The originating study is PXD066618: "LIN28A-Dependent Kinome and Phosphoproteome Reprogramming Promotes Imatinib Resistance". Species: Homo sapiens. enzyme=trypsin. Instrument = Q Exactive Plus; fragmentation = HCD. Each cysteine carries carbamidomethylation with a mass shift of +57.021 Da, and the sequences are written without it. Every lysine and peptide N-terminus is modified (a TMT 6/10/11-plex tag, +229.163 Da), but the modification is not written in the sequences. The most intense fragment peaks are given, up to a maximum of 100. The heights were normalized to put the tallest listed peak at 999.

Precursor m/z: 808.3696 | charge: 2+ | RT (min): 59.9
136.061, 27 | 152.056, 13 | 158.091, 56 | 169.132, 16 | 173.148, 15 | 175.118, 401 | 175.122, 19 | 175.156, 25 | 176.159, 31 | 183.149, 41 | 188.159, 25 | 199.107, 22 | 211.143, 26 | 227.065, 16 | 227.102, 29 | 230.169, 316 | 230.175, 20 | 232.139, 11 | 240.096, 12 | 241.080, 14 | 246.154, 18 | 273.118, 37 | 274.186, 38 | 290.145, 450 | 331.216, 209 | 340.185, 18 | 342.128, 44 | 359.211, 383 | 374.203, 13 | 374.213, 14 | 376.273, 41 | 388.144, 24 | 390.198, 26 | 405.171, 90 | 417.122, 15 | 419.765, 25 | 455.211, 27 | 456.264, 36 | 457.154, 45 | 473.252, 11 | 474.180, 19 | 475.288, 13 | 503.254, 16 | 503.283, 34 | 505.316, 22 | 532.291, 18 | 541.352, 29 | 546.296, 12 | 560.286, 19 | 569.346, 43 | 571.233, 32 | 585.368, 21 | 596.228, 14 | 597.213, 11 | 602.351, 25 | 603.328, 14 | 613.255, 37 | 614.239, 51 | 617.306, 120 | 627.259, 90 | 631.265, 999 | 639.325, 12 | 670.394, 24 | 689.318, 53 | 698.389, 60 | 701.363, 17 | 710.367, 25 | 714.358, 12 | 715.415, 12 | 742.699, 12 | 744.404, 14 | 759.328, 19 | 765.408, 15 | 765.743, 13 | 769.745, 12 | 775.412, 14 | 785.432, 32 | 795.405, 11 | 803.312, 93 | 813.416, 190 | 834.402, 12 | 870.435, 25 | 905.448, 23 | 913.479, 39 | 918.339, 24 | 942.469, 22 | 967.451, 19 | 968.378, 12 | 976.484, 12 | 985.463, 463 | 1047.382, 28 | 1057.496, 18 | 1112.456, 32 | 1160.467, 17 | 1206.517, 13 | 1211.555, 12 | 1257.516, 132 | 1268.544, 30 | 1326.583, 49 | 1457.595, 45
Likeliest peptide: EPLEDGDPEDDR
Certainty: 99%
Lower-ranked matches: none
Modifications: only the fixed ones
Monoisotopic mass: 1614.7212 Da
Error: +2.1 ppm
Protein match: Periodic tryptophan protein 1 homolog (PWP1, Q13610)
Taxon: Homo sapiens
Neutral mass: 1614.725 Da
Order not shown by the fragments: P8-E9
What each peak is:
  631.265 y5
  985.463 b7
  290.145 y2
  175.118 y1
  359.211 b1
  230.169 tag ion
  331.216 a1
  813.416 b5
  1257.516 y11
  803.312 y7
  405.171 y3
  627.259 internal PLEDGD
  698.389 b4
  158.091 y1-NH3
  614.239 y5-NH3
  1326.583 b10
  457.154 internal DPED
  342.128 internal DPE
  569.346 b3
  183.149 internal PL-CO
  613.255 y5-H2O
  273.118 y2-NH3
  456.264 b2
  541.352 a3
  227.102 internal PE
  1047.382 y9
  455.211 internal PLED
  211.143 internal PL
  870.435 b6
  388.144 y3-NH3
  918.339 y8
  670.394 a4
  199.107 internal PE-CO
  967.451 b7-H2O
  340.185 internal PLE
  1160.467 y10
  417.122 internal EDGD
  1211.555 b9
  795.405 b5-H2O